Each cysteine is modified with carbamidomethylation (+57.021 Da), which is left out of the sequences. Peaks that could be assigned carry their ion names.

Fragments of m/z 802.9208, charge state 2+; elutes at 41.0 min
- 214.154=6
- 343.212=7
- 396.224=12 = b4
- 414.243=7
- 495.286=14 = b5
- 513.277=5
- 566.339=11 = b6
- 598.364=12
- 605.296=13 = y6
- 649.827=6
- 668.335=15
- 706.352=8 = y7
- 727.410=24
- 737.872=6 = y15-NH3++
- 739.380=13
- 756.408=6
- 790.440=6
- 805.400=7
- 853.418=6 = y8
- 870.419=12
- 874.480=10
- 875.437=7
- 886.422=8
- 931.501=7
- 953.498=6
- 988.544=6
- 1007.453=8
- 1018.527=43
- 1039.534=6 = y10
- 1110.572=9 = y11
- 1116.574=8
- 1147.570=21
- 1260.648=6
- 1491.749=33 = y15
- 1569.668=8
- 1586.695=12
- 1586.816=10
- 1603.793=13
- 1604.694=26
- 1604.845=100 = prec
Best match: IPNAVASVFTGGASWK [good, 90%]
Monoisotopic mass: 1603.8358 Da
Bond coverage: 7 of 15
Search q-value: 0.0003
Protein: TonB-dependent receptor (CCNA_01203, A0A0H3C6R8)
Location: 547-562
Stretches of unproven order: P2-A4, S7-V8, G11-K16

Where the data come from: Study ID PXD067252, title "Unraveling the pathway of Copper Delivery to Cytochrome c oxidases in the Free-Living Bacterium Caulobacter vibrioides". The sample is from Caulobacter vibrioides NA1000. The sample: strain: NA1000; material: whole cells. Proteins were digested with trypsin. Instrument of acquisition: timsTOF Pro.